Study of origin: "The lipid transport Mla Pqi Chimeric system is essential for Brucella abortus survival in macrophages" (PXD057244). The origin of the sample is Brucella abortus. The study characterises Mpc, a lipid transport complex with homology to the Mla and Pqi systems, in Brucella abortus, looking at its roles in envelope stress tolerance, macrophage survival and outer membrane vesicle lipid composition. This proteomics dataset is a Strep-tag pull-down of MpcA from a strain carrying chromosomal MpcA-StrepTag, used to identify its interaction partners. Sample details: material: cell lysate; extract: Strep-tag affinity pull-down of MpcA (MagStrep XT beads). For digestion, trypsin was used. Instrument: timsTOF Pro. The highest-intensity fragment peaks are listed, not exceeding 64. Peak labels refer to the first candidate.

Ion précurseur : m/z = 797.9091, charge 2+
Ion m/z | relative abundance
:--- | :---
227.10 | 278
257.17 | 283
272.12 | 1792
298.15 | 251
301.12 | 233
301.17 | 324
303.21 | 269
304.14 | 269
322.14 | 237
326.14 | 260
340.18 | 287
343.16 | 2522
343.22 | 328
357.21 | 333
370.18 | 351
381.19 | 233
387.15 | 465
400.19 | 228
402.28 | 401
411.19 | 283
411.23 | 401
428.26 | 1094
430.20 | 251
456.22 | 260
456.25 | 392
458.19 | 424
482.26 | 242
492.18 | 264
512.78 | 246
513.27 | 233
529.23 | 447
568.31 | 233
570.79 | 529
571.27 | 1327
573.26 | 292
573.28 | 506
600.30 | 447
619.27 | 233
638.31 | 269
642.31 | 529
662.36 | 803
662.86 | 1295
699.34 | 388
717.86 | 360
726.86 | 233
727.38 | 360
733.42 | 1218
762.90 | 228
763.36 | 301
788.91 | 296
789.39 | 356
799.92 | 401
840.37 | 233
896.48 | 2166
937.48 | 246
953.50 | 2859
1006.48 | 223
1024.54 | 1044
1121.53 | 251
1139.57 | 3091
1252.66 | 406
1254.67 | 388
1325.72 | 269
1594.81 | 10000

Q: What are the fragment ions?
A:
| m/z | ion |
|---|---|
| 303.21 | y2 |
| 402.28 | y3 |
| 733.42 | y6 |
| 896.48 | y7 |
| 953.50 | y8 |
| 1024.54 | y9 |
| 512.78 | y9++ |
| 1139.57 | y10 |
| 1252.66 | y11 |
| 662.36 | y12++ |
| 726.86 | y13++ |
| 272.12 | b3 |
| 343.16 | b4 |
| 456.25 | b5 |
| 571.27 | b6 |
| 642.31 | b7 |
| 699.34 | b8 |
| 717.86 | y13-H2O++ |
| 788.91 | p-H2O++ |
| 789.39 | p-NH3++ |
| 1594.81 | p |
| 322.14 | int. GYT |
| 662.86 | y12++ isotope |

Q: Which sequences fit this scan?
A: AAEAIDAGYTETVKR (near certain, 99%)